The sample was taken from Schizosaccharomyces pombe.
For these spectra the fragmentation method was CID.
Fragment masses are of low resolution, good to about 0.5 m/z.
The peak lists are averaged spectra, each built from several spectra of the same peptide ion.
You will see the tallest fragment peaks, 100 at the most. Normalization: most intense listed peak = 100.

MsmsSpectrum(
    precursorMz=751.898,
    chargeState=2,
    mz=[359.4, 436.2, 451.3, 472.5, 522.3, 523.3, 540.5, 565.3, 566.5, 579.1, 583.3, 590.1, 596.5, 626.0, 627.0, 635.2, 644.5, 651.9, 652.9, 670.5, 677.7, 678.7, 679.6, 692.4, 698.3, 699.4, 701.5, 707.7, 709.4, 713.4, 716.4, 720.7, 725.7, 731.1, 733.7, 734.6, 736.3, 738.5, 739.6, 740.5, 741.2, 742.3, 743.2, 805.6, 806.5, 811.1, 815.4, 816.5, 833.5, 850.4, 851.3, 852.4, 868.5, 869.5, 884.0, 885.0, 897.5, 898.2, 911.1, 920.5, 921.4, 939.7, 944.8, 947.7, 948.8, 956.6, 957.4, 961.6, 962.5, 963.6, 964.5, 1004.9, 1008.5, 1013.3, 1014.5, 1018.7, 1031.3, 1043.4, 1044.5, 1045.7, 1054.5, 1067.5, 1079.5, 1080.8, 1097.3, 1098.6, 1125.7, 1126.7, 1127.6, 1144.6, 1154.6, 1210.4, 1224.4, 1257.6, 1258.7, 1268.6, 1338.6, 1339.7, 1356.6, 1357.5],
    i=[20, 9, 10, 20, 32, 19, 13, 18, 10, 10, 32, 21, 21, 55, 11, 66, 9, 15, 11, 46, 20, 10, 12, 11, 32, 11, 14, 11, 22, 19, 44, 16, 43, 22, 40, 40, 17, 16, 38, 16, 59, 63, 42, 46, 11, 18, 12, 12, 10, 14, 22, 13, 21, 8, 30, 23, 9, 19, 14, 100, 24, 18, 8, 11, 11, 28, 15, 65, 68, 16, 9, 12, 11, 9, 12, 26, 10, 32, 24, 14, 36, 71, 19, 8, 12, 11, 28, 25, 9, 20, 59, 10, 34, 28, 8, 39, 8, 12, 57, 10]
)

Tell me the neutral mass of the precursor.
The expression (m/z − 1.00728) × 2 evaluates to 1501.781 Da.

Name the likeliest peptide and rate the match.
AYNSFDGIYLLVK
Estimated confidence: almost certain

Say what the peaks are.
y3 (359.4) | y4 (472.5) | y7 (805.6) | y8 (920.5) | y9 (1067.5) | y10 (1154.6) | y11 (1268.6) | y12(2+) (716.4) | b4 (436.2) | b5 (583.3) | b6 (698.3) | b8 (868.5) | b9 (1031.3) | b10 (1144.6) | b11 (1257.6) | b12 (1356.6) | b5-H2O (565.3) | b8-H2O (850.4) | b8-NH3 (851.3) | b9-H2O (1013.3) | b12-H2O (1338.6) | b12-NH3 (1339.7) | y5 or y11(2+) (635.2) | b6 13C (699.4) | y7 13C (806.5) | b8-NH3 13C (852.4) | b8 13C (869.5) | y8 13C (921.4) | b11 13C (1258.7) | b12 13C (1357.5)

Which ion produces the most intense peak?
mz=920.5; ion=y8; description=the last 8 residues (DGIYLLVK), charge 1+

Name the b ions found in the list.
b4, b5, b6, b8, b9, b10, b11 and b12.

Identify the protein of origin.
Peroxisome assembly protein 12 (pex12, Q8TFH8), residues 41 to 53.

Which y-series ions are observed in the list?
y3, y4, y7, y8, y9, y10, y11 and y12.